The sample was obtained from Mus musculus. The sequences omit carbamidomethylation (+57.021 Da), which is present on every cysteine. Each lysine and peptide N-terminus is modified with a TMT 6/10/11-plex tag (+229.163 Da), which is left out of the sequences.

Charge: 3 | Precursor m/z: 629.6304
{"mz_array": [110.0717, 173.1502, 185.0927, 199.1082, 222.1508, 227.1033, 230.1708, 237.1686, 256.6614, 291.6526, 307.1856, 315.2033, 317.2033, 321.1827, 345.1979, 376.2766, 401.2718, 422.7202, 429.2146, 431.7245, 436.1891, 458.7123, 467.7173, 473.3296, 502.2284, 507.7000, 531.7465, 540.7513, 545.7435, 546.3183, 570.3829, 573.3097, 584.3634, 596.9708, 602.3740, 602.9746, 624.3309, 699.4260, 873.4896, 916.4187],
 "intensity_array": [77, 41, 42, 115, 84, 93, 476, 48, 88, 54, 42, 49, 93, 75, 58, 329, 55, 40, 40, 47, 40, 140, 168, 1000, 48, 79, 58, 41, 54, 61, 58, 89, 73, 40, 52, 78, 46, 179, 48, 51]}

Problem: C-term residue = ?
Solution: Lysine (K)

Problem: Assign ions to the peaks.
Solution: 376.2766 [y1+]; 473.3296 [y2+]; 237.1686 [y2++]; 602.3740 [y3+]; 699.4260 [y4+]; 873.4896 [y6+]; 222.1508 [b2++]; 507.7000 [b6++]; 584.3634 [y3-H2O+]; 256.6614 [b3-H3PO4++]; 321.1827 [b4-H3PO4++]; 916.4187 [b6-H3PO4+]; 458.7123 [b6-H3PO4++]; 502.2284 [b7-H3PO4++]; 545.7435 [b8-H3PO4++]; 596.9708 [parent-H3PO4+++]; 185.0927 [internal-SP]; 199.1082 [internal-PE-CO]; 227.1033 [internal-PE]; 230.1708 [cleaved tag]

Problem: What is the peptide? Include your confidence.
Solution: GRS[+79.9663]ECDSSPEPK (99%)

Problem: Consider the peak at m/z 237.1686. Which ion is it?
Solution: What appears at m/z 237.1686 is y2++, namely the last 2 residues (PK), charge 2+.

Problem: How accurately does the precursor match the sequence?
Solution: Taking 629.6288 as the calculated m/z, the error equals +2.5 ppm.

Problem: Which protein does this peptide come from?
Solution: Serine/arginine repetitive matrix protein 2 (Srrm2, Q8BTI8), residues 1432 to 1443.

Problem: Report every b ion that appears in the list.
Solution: b2 and b6.